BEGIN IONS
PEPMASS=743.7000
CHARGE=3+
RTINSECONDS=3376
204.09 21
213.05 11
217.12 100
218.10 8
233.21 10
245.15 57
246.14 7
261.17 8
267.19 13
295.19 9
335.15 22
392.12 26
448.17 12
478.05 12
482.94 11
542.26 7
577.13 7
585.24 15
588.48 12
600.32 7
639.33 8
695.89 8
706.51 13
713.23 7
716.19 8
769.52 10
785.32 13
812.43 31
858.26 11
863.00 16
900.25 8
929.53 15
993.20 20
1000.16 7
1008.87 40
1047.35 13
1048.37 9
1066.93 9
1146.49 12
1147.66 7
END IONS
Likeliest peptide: PFFLTPDHQVFDAEHLMGK (confidence 99%)
Elemental formula: C104H149N25O28S; Theoretical neutral mass: 2228.0725 Da; Share of listed intensity explained: 66%; Backbone bonds with an ion: 15 of 18; Source protein: Inosine-5'-monophosphate dehydrogenase (guaB, P21879); Residues: 99-117; Taxon: Bacillus subtilis; Observed mass: 2228.078 Da
Interpreted peaks:
204.09 → y2
335.15 → y3
448.17 → y4
585.24 → y5
785.32 → y7
900.25 → y8
1047.35 → y9
1146.49 → y10
706.51 → y12++
812.43 → y14++
863.00 → y15++
993.20 → y17++
1066.93 → y18++
245.15 → b2
392.12 → b3
478.05 → b8++
542.26 → b9++
217.12 → a2
1048.37 → y9 isotope
1147.66 → y10 isotope

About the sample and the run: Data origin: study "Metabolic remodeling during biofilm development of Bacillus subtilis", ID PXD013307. Biological source: Bacillus subtilis subsp. subtilis NCIB 3610 = ATCC 6051 = DSM 10. Cleavage enzyme: trypsin. Fragmentation: HCD. MS2 resolution: low (0.5 m/z tolerance).